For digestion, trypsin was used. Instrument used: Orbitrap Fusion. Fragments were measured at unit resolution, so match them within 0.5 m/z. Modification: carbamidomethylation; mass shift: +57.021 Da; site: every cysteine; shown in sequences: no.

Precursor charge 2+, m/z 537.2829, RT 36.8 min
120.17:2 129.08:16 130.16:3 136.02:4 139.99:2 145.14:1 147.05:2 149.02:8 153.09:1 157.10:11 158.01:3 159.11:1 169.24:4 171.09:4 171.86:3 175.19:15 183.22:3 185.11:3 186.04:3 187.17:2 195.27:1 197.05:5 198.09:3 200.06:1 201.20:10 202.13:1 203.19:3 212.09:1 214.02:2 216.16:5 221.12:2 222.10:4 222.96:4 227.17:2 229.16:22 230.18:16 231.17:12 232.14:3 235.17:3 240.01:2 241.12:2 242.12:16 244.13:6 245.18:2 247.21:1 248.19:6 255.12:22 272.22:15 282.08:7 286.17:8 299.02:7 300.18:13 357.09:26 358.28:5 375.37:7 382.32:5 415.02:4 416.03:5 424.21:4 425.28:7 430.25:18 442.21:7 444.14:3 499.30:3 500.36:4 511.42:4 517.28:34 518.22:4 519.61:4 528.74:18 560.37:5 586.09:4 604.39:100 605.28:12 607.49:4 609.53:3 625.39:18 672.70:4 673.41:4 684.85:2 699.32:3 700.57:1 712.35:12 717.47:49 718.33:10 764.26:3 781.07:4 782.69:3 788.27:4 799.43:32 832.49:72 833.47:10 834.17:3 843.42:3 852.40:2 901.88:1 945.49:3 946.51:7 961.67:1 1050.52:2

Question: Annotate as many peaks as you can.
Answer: {"129.08": "b2", "157.10": "y1-H2O", "175.19": "y1", "242.12": "b3", "255.12": "y2-NH3", "272.22": "y2", "357.09": "b4", "358.28": "b4 iso1", "430.25": "y4", "499.30": "y5-H2O", "517.28": "y5", "518.22": "y5 iso1", "604.39": "y6", "605.28": "y6 iso1", "673.41": "a8", "699.32": "y7-H2O", "717.47": "y7", "718.33": "y7 iso1", "832.49": "y8", "833.47": "y8 iso1", "945.49": "y9"}

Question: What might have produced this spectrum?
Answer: GALDLSSGTPR, 99%